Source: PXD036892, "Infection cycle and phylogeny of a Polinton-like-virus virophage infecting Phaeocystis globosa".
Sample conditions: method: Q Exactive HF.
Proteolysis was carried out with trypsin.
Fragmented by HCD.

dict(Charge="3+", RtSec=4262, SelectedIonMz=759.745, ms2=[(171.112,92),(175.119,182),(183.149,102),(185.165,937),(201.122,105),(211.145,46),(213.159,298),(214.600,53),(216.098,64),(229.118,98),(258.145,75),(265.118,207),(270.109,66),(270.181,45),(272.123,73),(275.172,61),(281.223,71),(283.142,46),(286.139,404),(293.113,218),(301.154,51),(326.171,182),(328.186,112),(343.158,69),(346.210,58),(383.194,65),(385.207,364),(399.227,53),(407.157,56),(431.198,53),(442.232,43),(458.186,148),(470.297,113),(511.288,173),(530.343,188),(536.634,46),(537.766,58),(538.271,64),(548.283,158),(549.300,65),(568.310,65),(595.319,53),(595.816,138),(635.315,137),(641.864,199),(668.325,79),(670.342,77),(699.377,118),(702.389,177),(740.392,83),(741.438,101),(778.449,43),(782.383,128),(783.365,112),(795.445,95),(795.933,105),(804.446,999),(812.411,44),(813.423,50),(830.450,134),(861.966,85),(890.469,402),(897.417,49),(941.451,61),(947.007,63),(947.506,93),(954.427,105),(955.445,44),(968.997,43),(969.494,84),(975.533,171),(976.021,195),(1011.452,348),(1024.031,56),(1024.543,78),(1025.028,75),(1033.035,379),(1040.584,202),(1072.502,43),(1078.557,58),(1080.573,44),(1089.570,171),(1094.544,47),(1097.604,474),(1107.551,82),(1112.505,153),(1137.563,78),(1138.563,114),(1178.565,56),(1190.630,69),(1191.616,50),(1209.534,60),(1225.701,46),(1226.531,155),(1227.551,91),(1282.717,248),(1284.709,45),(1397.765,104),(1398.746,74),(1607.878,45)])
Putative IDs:
1) VIDGLGDPIDGKGPIQGDVQRK - very strong, 99%
Mods: none
Chemical formula: C98H165N29O33
Protein match: ATP synthase subunit alpha (PANT1444_LOCUS12578, A0A7S0HS29)
Order taken from the database: P8-I9, P14-I15, G17-D18, V19-K22
Fragment annotation:
mz,ion
530.34,y4
702.39,y6
830.45,y7
1040.58,y9
1097.60,y10
1225.70,y11
1282.72,y12
641.86,y12++
699.38,y13++
1607.88,y15
804.45,y15++
861.97,y16++
890.47,y17++
947.01,y18++
1033.04,y20++
1089.57,y21++
213.16,b2
328.19,b3
385.21,b4
670.34,b7
813.42,y7-NH3
1080.57,y10-NH3
795.45,y15-H2O++
795.93,y15-NH3++
1024.03,y20-H2O++
185.17,a2
171.11,internal GL
183.15,internal PI-CO
201.12,internal ID-CO
211.15,internal PI
229.12,internal ID
270.11,internal GDP
272.12,internal GDV
286.14,internal IDG
326.17,internal DPI
343.16,internal DVQ
383.19,internal LGDP
399.23,internal IDGL
511.29,internal PIDGK
568.31,internal PIDGKG
947.51,y18++ 13C